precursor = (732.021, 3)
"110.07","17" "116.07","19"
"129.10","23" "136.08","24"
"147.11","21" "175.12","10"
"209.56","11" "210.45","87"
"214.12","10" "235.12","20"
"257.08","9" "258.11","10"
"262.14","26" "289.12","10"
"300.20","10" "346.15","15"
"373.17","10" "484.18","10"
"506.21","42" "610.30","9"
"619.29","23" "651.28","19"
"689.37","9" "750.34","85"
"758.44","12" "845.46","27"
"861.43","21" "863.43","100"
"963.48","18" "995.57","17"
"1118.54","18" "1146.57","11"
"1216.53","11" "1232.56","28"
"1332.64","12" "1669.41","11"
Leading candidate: HPETGEVLVNE(+14.02)NELIDEDK
Conf.: likely
Other candidates: HPETGEVLVNENE(+14.02)LIDEDK - long shot
Measured neutral mass: 2193.041 Da
Ion assignments, taking the likeliest candidate: 110.07 -> Imm-H, 129.10 -> y1-H2O, 147.11 -> y1, 214.12 -> internal-VN, 235.12 -> b2, 258.11 -> internal-NE(+14.02), 262.14 -> y2, 346.15 -> b3-H2O, 373.17 -> y3-H2O, 506.21 -> y4, 610.30 -> b11++, 619.29 -> y5, 651.28 -> b6, 750.34 -> b7, 861.43 -> y7, 863.43 -> b8, 1118.54 -> y9, 1232.56 -> y10

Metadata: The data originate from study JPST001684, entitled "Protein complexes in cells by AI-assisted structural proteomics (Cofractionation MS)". The sample under study is from Bacillus subtilis subsp. subtilis str. 168. The sample: strain: 168. Digestion enzyme: trypsin. Instrument of acquisition: Q Exactive.